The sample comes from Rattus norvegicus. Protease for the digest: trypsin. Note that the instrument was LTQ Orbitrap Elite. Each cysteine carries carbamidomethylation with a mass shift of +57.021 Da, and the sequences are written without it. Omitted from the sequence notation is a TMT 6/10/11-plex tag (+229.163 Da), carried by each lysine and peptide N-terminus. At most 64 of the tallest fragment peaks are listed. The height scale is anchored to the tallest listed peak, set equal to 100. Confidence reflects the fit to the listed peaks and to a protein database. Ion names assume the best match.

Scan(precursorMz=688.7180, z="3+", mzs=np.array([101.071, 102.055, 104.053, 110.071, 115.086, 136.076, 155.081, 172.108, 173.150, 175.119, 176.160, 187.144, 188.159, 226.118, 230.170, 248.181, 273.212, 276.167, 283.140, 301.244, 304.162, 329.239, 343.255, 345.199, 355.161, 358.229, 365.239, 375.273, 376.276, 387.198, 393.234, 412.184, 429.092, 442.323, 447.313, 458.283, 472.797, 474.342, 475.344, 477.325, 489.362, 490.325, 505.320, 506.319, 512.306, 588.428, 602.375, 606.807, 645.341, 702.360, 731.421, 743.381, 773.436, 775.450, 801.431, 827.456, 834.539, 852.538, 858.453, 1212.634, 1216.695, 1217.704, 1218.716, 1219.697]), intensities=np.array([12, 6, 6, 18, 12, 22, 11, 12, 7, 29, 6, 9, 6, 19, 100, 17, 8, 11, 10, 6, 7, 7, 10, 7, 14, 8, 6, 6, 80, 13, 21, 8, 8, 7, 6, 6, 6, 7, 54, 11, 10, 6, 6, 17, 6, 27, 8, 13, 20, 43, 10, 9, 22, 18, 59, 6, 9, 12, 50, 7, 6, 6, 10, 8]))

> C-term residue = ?
Lysine, K.

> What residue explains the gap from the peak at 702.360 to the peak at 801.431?
They sit 99.071 apart, and that matches valine (V) (residue mass 99.068).

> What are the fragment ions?
y1 +K 376.28
y2 +V 475.34
y3 +L 588.43
y5 +YT 852.54
b1 +Q 358.23
b4 +TGE 645.34
b5 +G 702.36
b6 +V 801.43
b7 +G 858.45
a6 773.44
internal GPQ 283.14
internal PQE 355.16
internal GPQE 412.18
Q immonium 101.07
E immonium 102.06
Y immonium 136.08
intact tag 230.17

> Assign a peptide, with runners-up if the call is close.
1. QTGEGVGPQEYTLVK (very high)